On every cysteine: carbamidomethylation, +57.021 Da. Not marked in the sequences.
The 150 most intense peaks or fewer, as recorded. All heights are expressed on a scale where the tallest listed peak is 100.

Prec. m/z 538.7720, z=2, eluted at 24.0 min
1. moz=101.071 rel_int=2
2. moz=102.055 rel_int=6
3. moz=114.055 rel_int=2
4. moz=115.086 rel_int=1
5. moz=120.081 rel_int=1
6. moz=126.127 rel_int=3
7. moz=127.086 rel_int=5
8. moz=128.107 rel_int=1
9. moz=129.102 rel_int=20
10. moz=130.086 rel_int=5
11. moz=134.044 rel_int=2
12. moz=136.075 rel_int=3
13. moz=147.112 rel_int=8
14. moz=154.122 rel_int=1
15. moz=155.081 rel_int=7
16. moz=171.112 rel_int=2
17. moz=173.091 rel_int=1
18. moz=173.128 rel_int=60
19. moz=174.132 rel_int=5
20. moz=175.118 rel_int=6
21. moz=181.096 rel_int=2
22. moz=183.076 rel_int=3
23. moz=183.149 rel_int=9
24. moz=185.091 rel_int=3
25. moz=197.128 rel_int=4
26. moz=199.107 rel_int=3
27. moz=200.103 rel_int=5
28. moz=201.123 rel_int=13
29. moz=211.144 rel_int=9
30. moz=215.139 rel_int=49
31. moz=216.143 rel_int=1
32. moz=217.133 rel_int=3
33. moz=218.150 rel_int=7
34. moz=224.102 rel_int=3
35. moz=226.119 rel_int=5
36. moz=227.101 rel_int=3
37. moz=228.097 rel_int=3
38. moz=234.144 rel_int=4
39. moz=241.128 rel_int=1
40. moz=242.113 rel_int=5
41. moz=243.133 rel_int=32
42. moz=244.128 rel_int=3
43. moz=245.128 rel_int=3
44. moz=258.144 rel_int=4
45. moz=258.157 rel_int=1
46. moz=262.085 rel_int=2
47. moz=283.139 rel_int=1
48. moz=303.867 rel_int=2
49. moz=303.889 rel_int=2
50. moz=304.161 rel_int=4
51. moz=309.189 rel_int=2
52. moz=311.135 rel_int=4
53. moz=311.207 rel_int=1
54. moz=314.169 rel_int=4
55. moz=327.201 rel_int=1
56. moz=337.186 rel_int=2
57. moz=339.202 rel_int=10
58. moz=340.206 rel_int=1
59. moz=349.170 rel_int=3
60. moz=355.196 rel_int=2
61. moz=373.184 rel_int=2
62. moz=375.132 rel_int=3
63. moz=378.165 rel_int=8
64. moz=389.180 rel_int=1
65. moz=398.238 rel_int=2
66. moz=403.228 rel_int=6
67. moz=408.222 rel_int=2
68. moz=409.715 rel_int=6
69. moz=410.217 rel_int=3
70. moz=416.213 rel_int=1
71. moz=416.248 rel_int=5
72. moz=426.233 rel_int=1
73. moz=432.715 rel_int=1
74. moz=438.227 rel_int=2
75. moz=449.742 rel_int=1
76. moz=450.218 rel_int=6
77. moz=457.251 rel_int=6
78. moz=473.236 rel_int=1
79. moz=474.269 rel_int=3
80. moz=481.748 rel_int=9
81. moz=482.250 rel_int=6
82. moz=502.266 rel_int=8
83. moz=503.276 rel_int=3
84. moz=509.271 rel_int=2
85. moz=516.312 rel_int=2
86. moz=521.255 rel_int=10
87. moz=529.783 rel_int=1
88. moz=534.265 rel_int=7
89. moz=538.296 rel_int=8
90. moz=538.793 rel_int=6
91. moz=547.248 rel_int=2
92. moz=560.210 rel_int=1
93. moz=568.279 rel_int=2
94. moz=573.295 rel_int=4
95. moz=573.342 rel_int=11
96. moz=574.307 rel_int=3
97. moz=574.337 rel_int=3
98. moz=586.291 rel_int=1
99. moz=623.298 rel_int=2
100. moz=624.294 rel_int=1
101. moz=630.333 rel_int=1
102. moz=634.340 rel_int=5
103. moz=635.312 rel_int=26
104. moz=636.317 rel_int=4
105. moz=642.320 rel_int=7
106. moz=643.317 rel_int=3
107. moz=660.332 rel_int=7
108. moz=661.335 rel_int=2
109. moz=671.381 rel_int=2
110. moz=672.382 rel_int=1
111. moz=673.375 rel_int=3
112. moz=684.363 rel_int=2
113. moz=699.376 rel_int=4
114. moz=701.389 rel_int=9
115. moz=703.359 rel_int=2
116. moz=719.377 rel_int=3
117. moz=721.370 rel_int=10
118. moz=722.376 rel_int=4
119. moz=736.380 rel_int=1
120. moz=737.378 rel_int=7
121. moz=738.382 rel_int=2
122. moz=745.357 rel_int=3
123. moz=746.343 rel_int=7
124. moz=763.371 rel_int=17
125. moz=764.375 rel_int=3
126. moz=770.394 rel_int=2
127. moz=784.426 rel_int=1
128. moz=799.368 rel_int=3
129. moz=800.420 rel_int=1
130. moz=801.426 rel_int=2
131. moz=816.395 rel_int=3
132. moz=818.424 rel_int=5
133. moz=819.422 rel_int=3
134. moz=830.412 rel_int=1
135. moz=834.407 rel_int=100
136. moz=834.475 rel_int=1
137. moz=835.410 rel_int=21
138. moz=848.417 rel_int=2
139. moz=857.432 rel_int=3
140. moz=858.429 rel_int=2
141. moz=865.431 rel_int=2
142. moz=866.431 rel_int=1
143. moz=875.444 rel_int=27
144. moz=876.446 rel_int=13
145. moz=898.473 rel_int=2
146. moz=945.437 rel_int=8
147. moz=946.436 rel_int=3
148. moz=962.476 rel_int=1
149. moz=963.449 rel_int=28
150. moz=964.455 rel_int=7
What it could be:
- LEAQTRPFD: almost certain
Modified residues: none; Error: -0.3 ppm; Cleavages seen: 7 of 8; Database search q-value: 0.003
What each peak is:
y1: 134.044
y3: 378.165
y4: 534.265
y5: 635.312
y6: 763.371
y7: 834.407
y8: 963.449
b2: 243.133
b3: 314.169
b6: 699.376
y6-H2O: 745.357
y6-NH3: 746.343
y6-H2O^2: 373.184
y7-H2O: 816.395
y8-H2O: 945.437
a2: 215.139
a6: 671.381
int(AQTR): 457.251
Imm-Q: 101.071
Imm-E: 102.055
Imm-F: 120.081
a2 isotope: 216.143
y5 isotope: 636.317
a6 isotope: 672.382
y6 isotope: 764.375
y7 isotope: 835.410
y8-H2O isotope: 946.436
y8 isotope: 964.455

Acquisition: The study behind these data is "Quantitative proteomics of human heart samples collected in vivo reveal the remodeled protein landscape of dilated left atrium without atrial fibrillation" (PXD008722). The sample under study is from Homo sapiens. Experimental condition: material: right atrium biopsy; clinical group: mitral valve regurgitation; fraction: 12. The protein sample was treated with trypsin for digestion. The fragmentation method was HCD, and the measurements were made on Q Exactive.